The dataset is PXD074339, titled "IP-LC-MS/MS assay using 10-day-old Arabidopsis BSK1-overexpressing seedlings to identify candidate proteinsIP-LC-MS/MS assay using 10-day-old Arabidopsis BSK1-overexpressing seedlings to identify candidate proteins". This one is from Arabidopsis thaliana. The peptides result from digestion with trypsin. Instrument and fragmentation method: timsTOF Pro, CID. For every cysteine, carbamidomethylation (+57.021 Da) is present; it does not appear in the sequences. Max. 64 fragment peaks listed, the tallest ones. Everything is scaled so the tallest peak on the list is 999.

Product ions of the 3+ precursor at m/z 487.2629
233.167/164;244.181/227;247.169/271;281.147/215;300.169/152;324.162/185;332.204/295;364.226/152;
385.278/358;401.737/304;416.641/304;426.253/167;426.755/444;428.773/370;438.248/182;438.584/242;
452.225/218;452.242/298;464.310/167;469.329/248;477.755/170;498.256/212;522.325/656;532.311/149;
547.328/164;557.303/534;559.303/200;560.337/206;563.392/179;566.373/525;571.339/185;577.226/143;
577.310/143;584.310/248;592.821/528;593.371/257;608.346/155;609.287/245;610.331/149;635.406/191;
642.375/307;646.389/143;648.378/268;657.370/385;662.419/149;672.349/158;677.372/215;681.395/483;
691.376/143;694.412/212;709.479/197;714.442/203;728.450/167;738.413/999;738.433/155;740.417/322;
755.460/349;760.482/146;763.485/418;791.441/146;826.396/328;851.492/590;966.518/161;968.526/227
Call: FKAFDLGGHQIAR
Estimated probability: 0.90
Also possible: none close
Order not fixed by the main ion series: F4-D5, G8-R13
Peak assignments: y(6) at 681.395; y(7) at 738.413; y(8) at 851.492; y(8)^2 at 426.253; y(10)^2 at 557.303; y(11)^2 at 592.821; y(12)^3 at 438.248; y(11)-17^2 at 584.310; y(12)^3+i at 438.584